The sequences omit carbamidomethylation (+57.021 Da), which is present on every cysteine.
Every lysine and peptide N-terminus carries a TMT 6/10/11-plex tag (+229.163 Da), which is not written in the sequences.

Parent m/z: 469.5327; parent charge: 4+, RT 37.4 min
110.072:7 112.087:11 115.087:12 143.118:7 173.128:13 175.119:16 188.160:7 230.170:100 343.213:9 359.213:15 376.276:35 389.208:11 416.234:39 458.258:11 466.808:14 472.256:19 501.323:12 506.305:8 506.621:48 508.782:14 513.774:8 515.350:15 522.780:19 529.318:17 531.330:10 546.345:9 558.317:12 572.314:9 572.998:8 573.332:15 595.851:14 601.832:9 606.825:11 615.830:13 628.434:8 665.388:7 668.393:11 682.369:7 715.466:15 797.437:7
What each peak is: y1 (376.276); y6++ (466.808); y7++ (531.330); y8++ (595.851); y11+++ (506.305); b1 (359.213); b2 (416.234); b3 (529.318); b4++ (343.213); b6++ (472.256); b7++ (522.780); b8++ (572.314); b9++ (615.830); y2-NH3 (515.350); y3-NH3 (628.434); y4-NH3 (715.466); y9-NH3++ (665.388); b4-NH3 (668.393); b5-NH3 (797.437); b7-H2O++ (513.774); b9-H2O++ (606.825); a3 (501.323); imm(R-NH3) (112.087); intact tag (230.170)
Peptide call: EGIREETVSLRK (near certain, 99%)
Error: +1.4 ppm
Intensity explained: 67%
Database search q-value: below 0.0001
Source protein: Proteasome subunit beta type-1 (PSMB1, P20618)
Location: 229-240
Taxon: Homo sapiens
Neutral mass: 1874.102 Da
Stretches of unproven order: L10-R11

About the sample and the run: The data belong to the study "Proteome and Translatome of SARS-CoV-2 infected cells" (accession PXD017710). This one is from Homo sapiens. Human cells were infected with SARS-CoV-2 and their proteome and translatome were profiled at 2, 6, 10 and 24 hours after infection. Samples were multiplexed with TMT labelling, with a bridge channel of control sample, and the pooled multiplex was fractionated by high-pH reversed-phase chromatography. Sample details: run type: fraction series; material: cells; fraction: 4. Proteins were proteolysed with trypsin. For these measurements the instrument was Q Exactive HF and fragmentation was done by HCD.